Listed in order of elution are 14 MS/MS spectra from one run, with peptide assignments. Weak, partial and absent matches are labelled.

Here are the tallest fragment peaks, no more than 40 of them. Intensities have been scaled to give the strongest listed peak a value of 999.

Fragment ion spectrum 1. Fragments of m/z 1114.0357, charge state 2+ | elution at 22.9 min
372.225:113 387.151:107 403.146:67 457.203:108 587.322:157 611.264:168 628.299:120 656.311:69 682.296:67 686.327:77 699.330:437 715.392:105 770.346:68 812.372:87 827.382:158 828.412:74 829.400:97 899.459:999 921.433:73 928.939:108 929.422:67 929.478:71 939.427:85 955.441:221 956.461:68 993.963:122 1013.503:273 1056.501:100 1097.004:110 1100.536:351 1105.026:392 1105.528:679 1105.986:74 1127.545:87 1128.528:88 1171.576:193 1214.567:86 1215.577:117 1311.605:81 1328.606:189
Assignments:
* 372.225 = y3+
* 899.459 = y8+
* 1013.503 = y9+
* 1100.536 = y10+
* 1171.576 = y11+
* 928.939 = y17++
* 628.299 = b5+
* 699.330 = b6+
* 827.382 = b7+
* 955.441 = b8+
* 1056.501 = b9+
* 1127.545 = b10+
* 1214.567 = b11+
* 1328.606 = b12+
* 611.264 = b5-NH3+
* 682.296 = b6-NH3+
* 1311.605 = b12-NH3+
* 1105.026 = p-H2O++
* 1105.528 = p-NH3++
* 387.151 = int(EQE)
* 457.203 = int(QEAQ)
* 1215.577 = b11+ 13C
Sequences that fit:
1. QIEQEAQQTASNP[Oxidation]SQAQQPK: 0.35
2. QIEQEAQQTASNPSQAQQP[Oxidation]K: 0.25

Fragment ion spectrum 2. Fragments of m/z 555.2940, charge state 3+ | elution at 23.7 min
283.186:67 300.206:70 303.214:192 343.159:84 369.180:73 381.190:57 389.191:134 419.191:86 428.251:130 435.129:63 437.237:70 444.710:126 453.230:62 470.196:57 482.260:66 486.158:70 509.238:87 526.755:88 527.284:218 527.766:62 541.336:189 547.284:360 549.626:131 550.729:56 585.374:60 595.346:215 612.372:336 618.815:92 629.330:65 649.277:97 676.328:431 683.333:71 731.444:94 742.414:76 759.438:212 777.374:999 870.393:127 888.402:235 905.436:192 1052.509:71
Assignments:
* 303.214 = y2+
* 547.284 = y4+
* 676.328 = y5+
* 777.374 = y6+
* 389.191 = y6++
* 905.436 = y7+
* 1052.509 = y8+
* 526.755 = y8++
* 618.815 = y10++
* 683.333 = y11++
* 428.251 = b3+
* 541.336 = b4+
* 612.372 = b5+
* 759.438 = b6+
* 888.402 = y7-NH3+
* 444.710 = y7-NH3++
* 595.346 = b5-NH3+
* 742.414 = b6-NH3+
* 731.444 = a6+
Sequences that fit:
1. [Carbamidomethyl]-LKELAFQTEEDRK: 0.40
2. LK[Carbamidomethyl]ELAFQTEEDRK: 0.30

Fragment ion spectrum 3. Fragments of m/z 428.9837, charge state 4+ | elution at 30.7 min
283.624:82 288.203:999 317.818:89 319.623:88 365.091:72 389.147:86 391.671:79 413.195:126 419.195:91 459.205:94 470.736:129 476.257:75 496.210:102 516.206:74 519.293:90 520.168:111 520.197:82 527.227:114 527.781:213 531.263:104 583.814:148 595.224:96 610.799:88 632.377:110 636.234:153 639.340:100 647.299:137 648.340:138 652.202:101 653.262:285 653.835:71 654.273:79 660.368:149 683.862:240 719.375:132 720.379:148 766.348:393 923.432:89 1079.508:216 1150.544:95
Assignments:
* 288.203 = y2+
* 647.299 = y5+
* 470.736 = y7++
* 583.814 = y9++
* 648.340 = y10++
* 683.862 = y11++
* 660.368 = b6+
* 923.432 = y7-NH3+
* 639.340 = y10-H2O++
* 632.377 = a6+
* 516.206 = int(RDED)
Sequences that fit:
1. K[Methyl]FGAELIHRDEDIR: 0.40
2. KFGAE[Methyl]LIHRDEDIR: 0.35

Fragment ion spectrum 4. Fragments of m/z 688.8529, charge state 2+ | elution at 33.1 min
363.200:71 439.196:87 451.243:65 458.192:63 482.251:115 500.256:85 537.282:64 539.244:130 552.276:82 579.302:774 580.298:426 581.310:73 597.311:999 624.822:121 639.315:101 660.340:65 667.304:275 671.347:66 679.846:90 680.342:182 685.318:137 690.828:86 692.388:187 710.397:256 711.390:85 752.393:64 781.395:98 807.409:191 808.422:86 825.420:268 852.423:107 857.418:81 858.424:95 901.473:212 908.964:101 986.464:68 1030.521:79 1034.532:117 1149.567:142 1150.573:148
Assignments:
* 363.200 = y3+
* 500.256 = y4+
* 597.311 = y5+
* 710.397 = y6+
* 807.409 = y7+
* 1034.532 = y10+
* 1149.567 = y11+
* 624.822 = y12++
* 660.340 = y13++
* 667.304 = b8+
* 482.251 = y4-H2O+
* 579.302 = y5-H2O+
* 692.388 = y6-H2O+
* 439.196 = b6-H2O+
* 552.276 = b7-H2O+
* 679.846 = p-H2O++
* 680.342 = p-NH3++
* 1150.573 = y11+ 13C
Sequences that fit:
1. GAVDGGLD[Dehydrated]IPHSTR: 0.40
2. GAVD[Dehydrated]GGLDIPHSTR: 0.20
3. GAVDGGLDIPHST[Dehydrated]R: 0.10
4. GAVDGGLDIPHS[Dehydrated]TR: 0.05

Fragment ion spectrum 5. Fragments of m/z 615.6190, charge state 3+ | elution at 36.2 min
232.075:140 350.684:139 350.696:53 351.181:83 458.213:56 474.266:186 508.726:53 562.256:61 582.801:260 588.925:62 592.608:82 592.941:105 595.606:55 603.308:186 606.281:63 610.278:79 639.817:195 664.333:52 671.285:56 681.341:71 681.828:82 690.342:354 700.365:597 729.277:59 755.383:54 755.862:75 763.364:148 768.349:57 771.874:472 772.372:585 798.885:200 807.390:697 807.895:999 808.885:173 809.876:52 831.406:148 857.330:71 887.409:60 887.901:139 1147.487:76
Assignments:
* 474.266 = y4+
* 603.308 = y5+
* 700.365 = y6+
* 350.684 = y6++
* 831.406 = y7+
* 582.801 = y10++
* 639.817 = y11++
* 690.342 = y12++
* 771.874 = y13++
* 807.390 = y14++
* 887.409 = y15++
* 232.075 = b2+
* 681.341 = y12-H2O++
* 681.828 = y12-NH3++
* 763.364 = y13-NH3++
* 798.885 = y14-NH3++
* 772.372 = y13++ 13C
* 807.895 = y14++ 13C
Sequences that fit:
1. AC[Carbamidomethyl]AYTNHT[Dehydrated]LMPEAVER: 0.85
Modifications: carbamidomethylation on C2 and dehydration on T8; Precursor mass error: +0.3 ppm; Backbone bonds with an ion: 10 of 15; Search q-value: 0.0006; Residues whose order the peaks leave open: H7-L9, A13-R16

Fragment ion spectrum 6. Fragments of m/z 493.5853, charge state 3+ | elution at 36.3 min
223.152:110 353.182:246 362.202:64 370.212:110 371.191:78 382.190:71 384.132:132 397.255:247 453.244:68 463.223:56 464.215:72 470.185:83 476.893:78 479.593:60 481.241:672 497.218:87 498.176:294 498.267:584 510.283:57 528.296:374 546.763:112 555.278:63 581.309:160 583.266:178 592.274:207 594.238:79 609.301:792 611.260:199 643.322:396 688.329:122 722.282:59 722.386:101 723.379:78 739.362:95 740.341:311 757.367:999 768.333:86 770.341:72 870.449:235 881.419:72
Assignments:
* 397.255 = y3+
* 528.296 = y4+
* 643.322 = y5+
* 757.367 = y6+
* 870.449 = y7+
* 353.182 = b3+
* 481.241 = b4+
* 609.301 = b5+
* 722.386 = b6+
* 510.283 = y4-H2O+
* 739.362 = y6-H2O+
* 740.341 = y6-NH3+
* 555.278 = y9-NH3++
* 464.215 = b4-NH3+
* 592.274 = b5-NH3+
* 453.244 = a4+
* 382.190 = int(MHI)
* 384.132 = int(DMH)
* 497.218 = int(DMHI)
* 498.176 = int(NDMH)
Sequences that fit:
1. QLE[Dehydrated]QQLNDMHIK: 0.80

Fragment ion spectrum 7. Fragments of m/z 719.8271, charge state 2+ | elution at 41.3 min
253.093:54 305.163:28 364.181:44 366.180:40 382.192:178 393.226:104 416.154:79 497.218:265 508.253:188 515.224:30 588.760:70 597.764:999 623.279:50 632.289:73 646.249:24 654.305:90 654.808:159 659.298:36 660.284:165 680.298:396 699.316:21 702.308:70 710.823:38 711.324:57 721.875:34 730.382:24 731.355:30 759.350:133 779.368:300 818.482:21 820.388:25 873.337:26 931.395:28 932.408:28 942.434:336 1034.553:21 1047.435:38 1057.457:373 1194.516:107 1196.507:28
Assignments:
* 393.226 = y3+
* 508.253 = y4+
* 623.279 = y5+
* 680.298 = y6+
* 779.368 = y7+
* 942.434 = y8+
* 1057.457 = y9+
* 1194.516 = y10+
* 597.764 = y10++
* 654.305 = y11++
* 382.192 = b3+
* 497.218 = b4+
* 660.284 = b5+
* 759.350 = b6+
* 931.395 = b8+
* 305.163 = y2-NH3+
* 588.760 = y10-H2O++
* 364.181 = b3-H2O+
* 632.289 = a5+
* 731.355 = a6+
* 710.823 = p-H2O++
* 253.093 = int(HD)
* 366.180 = int(LHD)
* 416.154 = int(HDY)
* 515.224 = int(HDYV)
* 711.324 = p-H2O++ 13C
Sequences that fit:
1. MLHDYVGDDAFR: 0.75

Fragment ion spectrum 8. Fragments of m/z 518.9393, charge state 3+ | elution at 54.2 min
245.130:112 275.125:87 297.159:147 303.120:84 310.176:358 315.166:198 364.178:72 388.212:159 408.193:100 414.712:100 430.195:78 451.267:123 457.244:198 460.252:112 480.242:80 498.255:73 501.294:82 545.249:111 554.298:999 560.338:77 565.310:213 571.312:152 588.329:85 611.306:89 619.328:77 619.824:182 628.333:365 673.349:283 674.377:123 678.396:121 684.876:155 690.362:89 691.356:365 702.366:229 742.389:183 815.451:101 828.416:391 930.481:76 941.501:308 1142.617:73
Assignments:
* 310.176 = y2+
* 457.244 = y3+
* 554.298 = y4+
* 691.356 = y5+
* 828.416 = y6+
* 414.712 = y6++
* 941.501 = y7+
* 571.312 = y9++
* 628.333 = y10++
* 684.876 = y11++
* 742.389 = y12++
* 619.328 = y10-H2O++
* 619.824 = y10-NH3++
* 245.130 = int(PF)
* 275.125 = int(HH)
* 297.159 = int(LNS-H2O)
* 315.166 = int(LNS)
* 388.212 = int(LHH)
* 408.193 = int(PFY)
* 430.195 = int(DLNS)
* 451.267 = int(SLLH)
* 501.294 = int(LLHH)
* 545.249 = int(HPFY)
Sequences that fit:
1. ADLNSLLHHPFYK: 0.75

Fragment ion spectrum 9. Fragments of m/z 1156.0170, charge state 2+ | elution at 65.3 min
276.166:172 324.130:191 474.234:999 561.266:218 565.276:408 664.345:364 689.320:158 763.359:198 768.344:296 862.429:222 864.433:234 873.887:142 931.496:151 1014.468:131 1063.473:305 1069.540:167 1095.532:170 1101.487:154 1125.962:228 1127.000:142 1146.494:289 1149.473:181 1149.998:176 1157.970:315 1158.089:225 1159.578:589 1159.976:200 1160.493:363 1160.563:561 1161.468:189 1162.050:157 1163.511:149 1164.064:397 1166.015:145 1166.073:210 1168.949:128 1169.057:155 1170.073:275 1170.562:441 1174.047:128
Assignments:
* 276.166 = y2+
* 1095.532 = y9+
* 873.887 = y15++
* 324.130 = b3+
* 565.276 = b5+
* 664.345 = b6+
* 1101.487 = b10+
Sequences that fit:
1. DAHQLVGGC[Carbamidomethyl]YN[Deamidated]GQVC[Carbamidomethyl]IFDTR: 0.55

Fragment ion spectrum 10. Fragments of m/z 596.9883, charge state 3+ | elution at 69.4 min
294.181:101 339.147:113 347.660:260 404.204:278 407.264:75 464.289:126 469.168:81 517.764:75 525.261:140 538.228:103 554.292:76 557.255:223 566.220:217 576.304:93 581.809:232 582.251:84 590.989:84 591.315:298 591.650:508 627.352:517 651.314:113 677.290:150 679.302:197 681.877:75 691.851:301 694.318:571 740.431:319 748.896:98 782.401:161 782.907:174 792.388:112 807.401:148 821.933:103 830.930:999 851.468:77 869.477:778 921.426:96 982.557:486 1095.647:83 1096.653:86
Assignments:
* 294.181 = y2+
* 407.264 = y3+
* 464.289 = y4+
* 627.352 = y5+
* 740.431 = y6+
* 782.401 = y13++
* 830.930 = y14++
* 554.292 = y14+++
* 921.426 = b8+
* 525.261 = b9++
* 581.809 = b10++
* 691.851 = b12++
* 821.933 = b14++
* 590.989 = p-H2O+++
* 591.315 = p-NH3+++
* 591.650 = p-NH3+++ 13C
* 782.907 = y13++ 13C
Sequences that fit:
1. KPSDDQLLKLYGLFK + an aluminium ion in place of three protons (+23.958 Da) (site open): 0.90

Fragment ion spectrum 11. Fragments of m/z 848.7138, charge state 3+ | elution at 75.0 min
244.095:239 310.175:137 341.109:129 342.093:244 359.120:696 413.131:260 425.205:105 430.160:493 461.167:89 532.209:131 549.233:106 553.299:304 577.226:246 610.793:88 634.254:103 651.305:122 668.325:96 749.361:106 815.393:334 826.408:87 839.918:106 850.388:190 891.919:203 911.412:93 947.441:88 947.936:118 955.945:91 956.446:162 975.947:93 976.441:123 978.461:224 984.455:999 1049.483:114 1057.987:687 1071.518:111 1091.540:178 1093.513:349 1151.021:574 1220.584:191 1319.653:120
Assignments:
* 310.175 = y2+
* 425.205 = y3+
* 553.299 = y4+
* 668.325 = y5+
* 815.393 = y6+
* 978.461 = y7+
* 1091.540 = y8+
* 1220.584 = y9+
* 610.793 = y9++
* 1319.653 = y10+
* 891.919 = y14++
* 955.945 = y15++
* 984.455 = y16++
* 651.305 = y5-NH3+
* 975.947 = y16-NH3++
* 342.093 = b3-H2O+
* 956.446 = y15++ 13C
* 976.441 = y16-NH3++ 13C
Sequences that fit:
1. DEDTLGQNDAYVELYFDKDYK via the M+3 peak: 0.98
Modifications: none; Backbone bonds with an ion: 12 of 20; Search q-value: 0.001; Residues whose order the peaks leave open: D1-L5, N8-Y11, Y20-K21

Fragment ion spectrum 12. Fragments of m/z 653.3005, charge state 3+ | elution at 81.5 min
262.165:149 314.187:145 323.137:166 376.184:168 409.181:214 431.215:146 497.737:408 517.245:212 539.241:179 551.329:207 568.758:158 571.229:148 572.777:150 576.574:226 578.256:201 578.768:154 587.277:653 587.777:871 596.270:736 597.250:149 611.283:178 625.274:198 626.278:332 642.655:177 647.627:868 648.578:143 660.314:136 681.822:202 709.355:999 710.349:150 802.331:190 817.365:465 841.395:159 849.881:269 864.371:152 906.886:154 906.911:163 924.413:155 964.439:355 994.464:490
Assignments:
* 376.184 = y3+
* 539.241 = y4+
* 596.270 = y5+
* 709.355 = y6+
* 994.464 = y9+
* 497.737 = y9++
* 517.245 = b4+
* 817.365 = b6+
* 409.181 = b6++
* 964.439 = b7+
* 625.274 = b10++
* 681.822 = b11++
* 578.256 = y5-H2O+
* 906.886 = y15-NH3++
* 647.627 = p-NH3+++
Sequences that fit:
1. KDWSWNFAT[Dehydrated]MLGYDNK: 0.35

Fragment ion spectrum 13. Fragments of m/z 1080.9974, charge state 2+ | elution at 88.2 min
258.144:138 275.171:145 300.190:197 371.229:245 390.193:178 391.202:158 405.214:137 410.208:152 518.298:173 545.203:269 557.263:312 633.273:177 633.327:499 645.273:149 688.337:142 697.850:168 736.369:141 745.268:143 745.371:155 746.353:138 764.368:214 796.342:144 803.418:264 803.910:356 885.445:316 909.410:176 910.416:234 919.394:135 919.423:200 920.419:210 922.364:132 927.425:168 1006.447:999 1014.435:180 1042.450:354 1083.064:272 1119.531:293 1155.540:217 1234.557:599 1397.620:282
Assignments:
* 275.171 = y2+
* 390.193 = y3+
* 919.423 = y8+
* 1006.447 = y9+
* 1119.531 = y10+
* 1234.557 = y11+
* 1397.620 = y12+
* 300.190 = b3+
* 371.229 = b4+
* 518.298 = b5+
* 633.327 = b6+
* 764.368 = b7+
* 927.425 = b8+
* 1042.450 = b9+
* 1155.540 = b10+
* 258.144 = y2-NH3+
* 746.353 = b7-H2O+
* 909.410 = b8-H2O+
* 736.369 = a7+
* 405.214 = int(SVAF)
* 920.419 = y8+ 13C
Sequences that fit:
1. LSVAFDMYDISD[Dehydrated]DGFIDQK: 0.40
2. LSVAFDMYDISDD[Dehydrated]GFIDQK: 0.35
3. LSVAFDMYDIS[Dehydrated]DDGFIDQK: 0.10

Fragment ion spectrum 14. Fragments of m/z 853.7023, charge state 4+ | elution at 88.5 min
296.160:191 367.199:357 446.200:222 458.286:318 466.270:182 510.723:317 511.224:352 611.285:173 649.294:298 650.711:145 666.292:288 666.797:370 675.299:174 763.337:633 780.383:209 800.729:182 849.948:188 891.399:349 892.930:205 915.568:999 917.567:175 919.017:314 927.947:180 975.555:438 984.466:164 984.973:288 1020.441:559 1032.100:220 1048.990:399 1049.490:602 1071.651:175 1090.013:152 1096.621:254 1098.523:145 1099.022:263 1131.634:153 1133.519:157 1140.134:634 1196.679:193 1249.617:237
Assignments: none made
Sequences that fit: no reliable match

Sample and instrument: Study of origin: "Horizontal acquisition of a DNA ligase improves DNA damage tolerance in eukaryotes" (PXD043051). The sample comes from Adineta vaga. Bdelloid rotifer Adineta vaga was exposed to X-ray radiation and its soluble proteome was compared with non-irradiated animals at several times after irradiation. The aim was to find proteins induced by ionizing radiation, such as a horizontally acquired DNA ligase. Sample details: material: whole animal soluble protein extract. The digestion used trypsin. The measurements were made on timsTOF Pro.